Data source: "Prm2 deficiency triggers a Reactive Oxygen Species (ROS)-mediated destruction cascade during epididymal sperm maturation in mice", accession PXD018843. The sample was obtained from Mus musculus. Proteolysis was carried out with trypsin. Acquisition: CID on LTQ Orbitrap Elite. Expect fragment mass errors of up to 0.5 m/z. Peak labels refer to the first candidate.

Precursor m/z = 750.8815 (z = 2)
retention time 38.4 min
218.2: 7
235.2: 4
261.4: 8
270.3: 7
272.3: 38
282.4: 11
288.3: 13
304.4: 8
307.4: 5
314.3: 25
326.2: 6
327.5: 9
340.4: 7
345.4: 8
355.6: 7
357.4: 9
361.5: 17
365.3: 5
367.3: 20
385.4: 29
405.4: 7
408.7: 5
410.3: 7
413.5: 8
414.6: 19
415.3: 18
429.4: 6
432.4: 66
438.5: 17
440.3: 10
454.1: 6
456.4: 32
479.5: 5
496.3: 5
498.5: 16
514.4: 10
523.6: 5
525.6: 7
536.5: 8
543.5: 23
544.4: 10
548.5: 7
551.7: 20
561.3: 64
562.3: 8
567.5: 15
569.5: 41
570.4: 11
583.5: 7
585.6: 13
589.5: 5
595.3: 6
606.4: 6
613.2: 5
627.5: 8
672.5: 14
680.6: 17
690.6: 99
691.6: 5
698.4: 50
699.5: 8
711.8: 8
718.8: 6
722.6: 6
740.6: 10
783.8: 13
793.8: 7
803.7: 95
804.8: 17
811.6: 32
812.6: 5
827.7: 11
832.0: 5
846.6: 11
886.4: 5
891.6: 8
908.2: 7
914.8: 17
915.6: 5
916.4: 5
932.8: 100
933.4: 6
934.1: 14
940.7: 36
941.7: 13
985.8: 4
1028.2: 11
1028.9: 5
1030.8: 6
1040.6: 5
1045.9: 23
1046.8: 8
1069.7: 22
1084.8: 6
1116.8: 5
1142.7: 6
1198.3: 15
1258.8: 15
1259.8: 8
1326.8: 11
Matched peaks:
m/z 304.4: y2
m/z 314.3: b3
m/z 357.4: a4
m/z 367.3: b4-H2O
m/z 385.4: b4
m/z 415.3: y3-NH3
m/z 432.4: y3
m/z 438.5: b5-H2O
m/z 456.4: b5
m/z 523.6: y8++
m/z 543.5: y4-H2O
m/z 544.4: y4-H2O isotope
m/z 561.3: y4
m/z 562.3: y4 isotope
m/z 569.5: b6
m/z 570.4: b6 isotope
m/z 672.5: y5-H2O
m/z 680.6: b7-H2O
m/z 690.6: y5
m/z 691.6: y5 isotope
m/z 698.4: b7
m/z 699.5: b7 isotope
m/z 803.7: y6
m/z 804.8: y6 isotope
m/z 811.6: b8
m/z 812.6: b8 isotope
m/z 932.8: y7
m/z 940.7: b9
m/z 941.7: b9 isotope
m/z 1045.9: y8
m/z 1046.8: y8 isotope
m/z 1069.7: b10
m/z 1116.8: y9
m/z 1326.8: b12
Interpretation: LAEAALELEEQER
Confidence: firm
Calculated monoisotopic mass: 1499.7468 Da | Precursor error: +1.1 ppm | Cleavages seen: 10 of 12 | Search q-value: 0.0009 | Protein: RIB43A-like with coiled-coils protein 1 (Ribc1, Q9D0B8) | Observed mass: 1499.748 Da | Residues the ladder does not order: L1-E3